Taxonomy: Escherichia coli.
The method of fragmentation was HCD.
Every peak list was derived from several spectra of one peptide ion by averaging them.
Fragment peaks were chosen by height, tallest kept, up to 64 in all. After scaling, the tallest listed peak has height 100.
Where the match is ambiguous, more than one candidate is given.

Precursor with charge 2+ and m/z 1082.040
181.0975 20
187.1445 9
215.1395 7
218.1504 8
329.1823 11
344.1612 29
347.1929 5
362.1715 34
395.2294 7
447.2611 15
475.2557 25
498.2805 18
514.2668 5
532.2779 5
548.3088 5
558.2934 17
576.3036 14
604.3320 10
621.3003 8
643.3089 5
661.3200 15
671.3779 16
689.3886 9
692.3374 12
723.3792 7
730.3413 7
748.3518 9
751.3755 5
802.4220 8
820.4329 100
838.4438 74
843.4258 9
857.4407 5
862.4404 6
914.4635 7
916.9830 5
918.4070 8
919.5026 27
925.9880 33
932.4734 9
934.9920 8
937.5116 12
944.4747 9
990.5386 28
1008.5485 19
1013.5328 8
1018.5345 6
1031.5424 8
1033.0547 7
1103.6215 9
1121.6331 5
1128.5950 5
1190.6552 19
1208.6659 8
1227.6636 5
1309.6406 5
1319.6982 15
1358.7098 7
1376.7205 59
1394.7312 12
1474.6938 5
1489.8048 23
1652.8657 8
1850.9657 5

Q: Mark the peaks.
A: y2 (218.1504) | y3 (347.1929) | y6 (604.3320) | y8 (838.4438) | y9 (937.5116) | y10 (1008.5485) | y11 (1121.6331) | y14 (1474.6938) | b2 (215.1395) | b5 (576.3036) | b6 (689.3886) | y3-H2O (329.1823) | y7-H2O (723.3792) | y8-H2O (820.4329) | y9-H2O (919.5026) | y10-H2O (990.5386) | y11-H2O (1103.6215) | y12-H3PO4 (1190.6552) | y13-H3PO4 (1319.6982) | y14-H3PO4 (1376.7205) | y15-H3PO4 (1489.8048) | y16-H3PO4 (1652.8657) | y18-H3PO4 (1850.9657) | y18-H3PO4++ (925.9880) | b4-H2O (395.2294) | b5-H2O (558.2934) | b6-H2O (671.3779) | b8-H2O (857.4407) | b9-H3PO4 (944.4747) | b11-H3PO4 (1128.5950) | b12-H3PO4 (1227.6636) | a2 (187.1445) | a5 (548.3088) | precursor-H3PO4++ (1033.0547) | PTY-H2O internal (344.1612) | PTY internal (362.1715) | PTYL internal (475.2557) | PTYLG internal (532.2779) | PHGTVE internal (621.3003) | PTYLGE internal (661.3200)

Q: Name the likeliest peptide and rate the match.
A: LTPTYLGES(ph)IAVPHGTVEAK (0.98)

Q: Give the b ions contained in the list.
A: b2, b5 and b6.

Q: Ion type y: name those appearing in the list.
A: y2, y3, y6, y8, y9, y10, y11 and y14.

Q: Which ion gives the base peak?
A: m/z 820.4329 is assigned as y8-H2O, that is, the last 8 residues (PHGTVEAK), charge 1+ after loss of water.

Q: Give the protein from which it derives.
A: PTS system mannitol-specific EIICBA component (mtlA, P00550), residues 541 to 560.